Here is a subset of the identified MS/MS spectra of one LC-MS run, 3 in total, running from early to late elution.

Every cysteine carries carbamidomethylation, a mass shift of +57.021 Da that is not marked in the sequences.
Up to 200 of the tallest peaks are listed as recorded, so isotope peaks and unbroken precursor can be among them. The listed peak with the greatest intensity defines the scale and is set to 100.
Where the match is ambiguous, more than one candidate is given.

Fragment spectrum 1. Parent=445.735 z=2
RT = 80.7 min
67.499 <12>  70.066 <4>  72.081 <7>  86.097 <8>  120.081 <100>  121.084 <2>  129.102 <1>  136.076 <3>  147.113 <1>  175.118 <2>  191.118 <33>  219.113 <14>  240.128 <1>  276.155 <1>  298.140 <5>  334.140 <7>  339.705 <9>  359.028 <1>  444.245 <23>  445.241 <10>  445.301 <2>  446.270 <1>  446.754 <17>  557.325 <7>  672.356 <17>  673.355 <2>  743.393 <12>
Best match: FADLPAEK, fairly confident
Molecular formula: C41H63N9O13
Calculated monoisotopic mass: 889.4545 Da
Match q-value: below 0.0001
Order not shown by the fragments: L4-A6
Peak assignments: 147.113 (y1), 276.155 (y2), 557.325 (y5), 672.356 (y6), 743.393 (y7), 219.113 (b2), 334.140 (b3), 129.102 (y1-H2O), 191.118 (a2), 298.140 (int(PAE)), 70.066 (P immonium), 86.097 (L/I immonium), 120.081 (F immonium), 121.084 (F immonium M+1), 673.355 (y6 M+1)

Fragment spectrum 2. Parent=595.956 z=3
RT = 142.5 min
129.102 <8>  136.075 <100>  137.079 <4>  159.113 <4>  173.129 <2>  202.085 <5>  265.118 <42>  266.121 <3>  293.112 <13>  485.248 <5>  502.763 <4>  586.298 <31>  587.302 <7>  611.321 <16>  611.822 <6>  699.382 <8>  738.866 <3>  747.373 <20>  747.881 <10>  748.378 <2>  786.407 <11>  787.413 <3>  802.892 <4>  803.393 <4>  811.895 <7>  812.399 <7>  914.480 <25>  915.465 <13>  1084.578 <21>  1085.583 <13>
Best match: YENSAHGIGASLTYRF, fairly confident / YENSAHGLGASLTYRF, doubtful
Molecular formula: C80H116N22O25
Calculated monoisotopic mass: 1784.8482 Da
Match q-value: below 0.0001
Order not shown by the fragments: N3-A5, G7-I8, G9-A10, Y14-F16
Peak assignments under the best match: 485.248 (y3), 586.298 (y4), 699.382 (y5), 786.407 (y6), 914.480 (y8), 1084.578 (y10), 611.321 (y11(2+)), 747.373 (y14(2+)), 811.895 (y15(2+)), 293.112 (b2), 738.866 (y14-NH3(2+)), 802.892 (y15-H2O(2+)), 265.118 (a2), 266.121 (int(AHG)), 136.075 (Y immonium), 137.079 (Y immonium M+1), 587.302 (y4 M+1), 611.822 (y11(2+) M+1), 747.881 (y14(2+) M+1), 748.378 (y14(2+) M+2), 787.413 (y6 M+1), 803.393 (y15-H2O(2+) M+1), 812.399 (y15(2+) M+1), 1085.583 (y10 M+1)

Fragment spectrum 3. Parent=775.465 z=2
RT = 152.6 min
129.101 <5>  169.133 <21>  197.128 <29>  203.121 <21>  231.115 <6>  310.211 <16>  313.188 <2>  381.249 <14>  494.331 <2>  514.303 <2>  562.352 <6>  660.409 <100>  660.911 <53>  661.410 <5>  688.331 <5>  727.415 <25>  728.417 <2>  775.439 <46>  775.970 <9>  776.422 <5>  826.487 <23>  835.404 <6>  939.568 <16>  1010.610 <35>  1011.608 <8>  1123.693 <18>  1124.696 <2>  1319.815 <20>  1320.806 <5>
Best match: MVPVIALVGRPNVGK, confident
Molecular formula: C70H124N20O17S
Calculated monoisotopic mass: 1548.9174 Da
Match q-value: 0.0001
Order not shown by the fragments: M1-V2, P3-V4, G9-R10, P11-K15
Peak assignments: 514.303 (y5), 727.415 (y7), 826.487 (y8), 939.568 (y9), 1010.610 (y10), 1123.693 (y11), 562.352 (y11(2+)), 1319.815 (y13), 660.409 (y13(2+)), 231.115 (b2), 129.101 (y1-H2O), 203.121 (a2), 169.133 (int(VP-CO)), 197.128 (int(VP)), 310.211 (int(PVI)), 381.249 (int(PVIA)), 494.331 (int(PVIAL)), 660.911 (y13(2+) M+1), 661.410 (y13(2+) M+2), 728.417 (y7 M+1), 1011.608 (y10 M+1), 1124.696 (y11 M+1)

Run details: The biological source of the sample is Pseudomonas putida KT2440. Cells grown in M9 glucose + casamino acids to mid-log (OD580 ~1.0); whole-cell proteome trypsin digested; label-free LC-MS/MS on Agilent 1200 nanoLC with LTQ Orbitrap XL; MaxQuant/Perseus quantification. Sample conditions: strain: PaW85 (KT2440 isogenic); material: whole cells; genotype: wild type; medium: M9 glucose + casamino acids; time: mid-log phase. Proteins were subjected to digestion with trypsin. The mass spectrometer used for acquisition was LTQ Orbitrap XL.